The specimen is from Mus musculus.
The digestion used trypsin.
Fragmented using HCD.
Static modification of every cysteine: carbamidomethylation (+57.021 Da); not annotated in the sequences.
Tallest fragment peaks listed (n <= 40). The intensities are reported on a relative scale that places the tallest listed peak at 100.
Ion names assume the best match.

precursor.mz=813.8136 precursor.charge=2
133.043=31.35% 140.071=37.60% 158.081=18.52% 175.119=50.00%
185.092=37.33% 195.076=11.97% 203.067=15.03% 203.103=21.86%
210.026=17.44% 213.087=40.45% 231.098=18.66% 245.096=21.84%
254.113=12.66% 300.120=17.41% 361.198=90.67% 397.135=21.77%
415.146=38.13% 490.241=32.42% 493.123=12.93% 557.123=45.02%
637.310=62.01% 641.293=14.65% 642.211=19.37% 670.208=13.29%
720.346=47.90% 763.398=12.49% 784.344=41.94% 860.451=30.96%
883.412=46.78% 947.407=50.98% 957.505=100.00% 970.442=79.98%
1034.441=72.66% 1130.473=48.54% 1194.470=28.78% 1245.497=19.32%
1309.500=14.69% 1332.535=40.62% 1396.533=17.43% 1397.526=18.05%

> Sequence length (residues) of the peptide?
The peptide has 12 residues.

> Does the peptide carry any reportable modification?
Modified: yes (oxidation on M8).

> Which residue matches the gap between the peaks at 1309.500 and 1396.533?
Gap 87.033: serine (S), residue mass 87.032.

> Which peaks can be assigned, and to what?
y1 (175.119); y2 (361.198); y3 (490.241); y4 (637.310); y5 (784.344); y6 (947.407); y7 (1034.441); y8 (1194.470); y9 (1309.500); y10 (1396.533); b2 (231.098); y5-CH4SO (720.346); y6-CH4SO (883.412); y7-CH4SO (970.442); y8-CH4SO (1130.473); y9-CH4SO (1245.497); y10-CH4SO (1332.535); b2-H2O (213.087); b3-H2O (300.120); b4-H2O (415.146); a2 (203.103); internal SD (203.067); immonium C(cam) (133.043); y10 iso1 (1397.526)

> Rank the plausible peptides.
ETSDCSYM[+15.9949]FEWR (firm, 99%)

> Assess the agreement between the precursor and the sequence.
Theory gives m/z 813.8136; the error is then 0.0 ppm.